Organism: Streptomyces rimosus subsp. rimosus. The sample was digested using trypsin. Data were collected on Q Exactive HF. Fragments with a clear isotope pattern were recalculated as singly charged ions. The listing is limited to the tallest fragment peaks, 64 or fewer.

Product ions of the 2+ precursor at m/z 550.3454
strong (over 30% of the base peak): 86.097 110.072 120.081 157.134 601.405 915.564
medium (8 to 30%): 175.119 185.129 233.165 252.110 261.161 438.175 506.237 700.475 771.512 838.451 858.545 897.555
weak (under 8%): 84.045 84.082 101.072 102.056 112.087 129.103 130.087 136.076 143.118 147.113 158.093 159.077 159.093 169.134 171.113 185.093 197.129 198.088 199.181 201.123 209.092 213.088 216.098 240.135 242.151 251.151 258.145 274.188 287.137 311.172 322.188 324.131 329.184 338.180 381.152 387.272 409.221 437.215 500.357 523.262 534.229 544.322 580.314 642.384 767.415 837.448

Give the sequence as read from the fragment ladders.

Precursor neutral mass is 1098.676 Da (m/z 550.3454, charge state 2+).

y ions, from the C-terminus, starting at water plus a proton (19.018):
y1 175.119: +156.101 = R
y2 274.188: +99.069 = V
y3 387.272: +113.084 = L/I
y4 500.357: +113.085 = L/I
y5 601.405: +101.048 = T
y6 700.475: +99.070 = V
y7 771.512: +71.037 = A
y8 858.545: +87.033 = S
y9 915.564: +57.019 = G
Last y -> MH+ (whole peptide): 184.12 = tentatively A + L/I, order unknown

b series from the N-terminal end, starting value H+ (1.007):
b2 185.129: +184.122 = tentatively A + L/I, order unknown
b3 242.151: +57.022 = G
b4 329.184: +87.033 = S

What the steps support is <gap 184.122>GSAVTLLVR; they leave the rest open. I and L are not distinguished.

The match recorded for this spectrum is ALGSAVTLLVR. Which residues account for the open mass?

184.122 = AL (calculated 184.121)
Whole peptide: calculated 1098.676 Da, measured 1098.676.

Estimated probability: 99%
Labelled peaks: 86.097 = Imm-L/I; 112.087 = Imm-R-17; 143.118 = internal LG-28; 157.134 = a2; 158.093 = y1-17; 159.077 = internal SA; 171.113 = internal LG; 175.119 = y1; 185.129 = b2; 198.088 = internal GSA-18; 201.123 = internal VT; 216.098 = internal GSA; 240.135 = internal LGS-18; 242.151 = b3; 258.145 = internal LGS; 274.188 = y2; 311.172 = b4-18; 329.184 = b4; 387.272 = y3; 500.357 = y4; 601.405 = y5; 700.475 = y6; 771.512 = y7; 858.545 = y8; 897.555 = y9-18; 915.564 = y9